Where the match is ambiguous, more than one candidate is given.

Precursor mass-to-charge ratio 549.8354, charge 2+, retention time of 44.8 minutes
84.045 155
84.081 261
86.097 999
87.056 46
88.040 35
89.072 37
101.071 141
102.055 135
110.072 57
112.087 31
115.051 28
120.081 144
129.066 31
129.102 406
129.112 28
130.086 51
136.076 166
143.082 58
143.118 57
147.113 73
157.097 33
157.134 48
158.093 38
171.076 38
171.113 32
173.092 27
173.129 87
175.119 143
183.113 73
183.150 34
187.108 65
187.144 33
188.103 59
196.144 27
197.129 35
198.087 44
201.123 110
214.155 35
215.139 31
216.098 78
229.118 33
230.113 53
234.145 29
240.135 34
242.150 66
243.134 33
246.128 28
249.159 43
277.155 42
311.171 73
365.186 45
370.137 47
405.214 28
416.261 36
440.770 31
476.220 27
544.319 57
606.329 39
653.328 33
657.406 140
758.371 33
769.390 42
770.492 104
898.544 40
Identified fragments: 175.119: y_1, 416.261: y_3, 544.319: y_4, 657.406: y_5, 770.492: y_6, 898.544: y_7, 201.123: b_2, 158.093: y_1-NH3, 183.113: b_2-H2O, 311.171: b_3-H2O, 173.129: a_2, 84.045: Imm-Q-NH3, 86.097: Imm-L/I, 101.071: Imm-Q, 112.087: Imm-R-NH3, 129.112: Imm-R
Candidates: {"VTQIIQLQR": "99%"}
Monoisotopic mass: 1097.6557 Da
Error: +0.5 ppm
Cleavages seen: 6 of 8
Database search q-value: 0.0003
Precursor neutral mass: 1097.656 Da

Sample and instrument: Protease used: trypsin. The mass spectrometer used was Q Exactive, with HCD as the fragmentation method.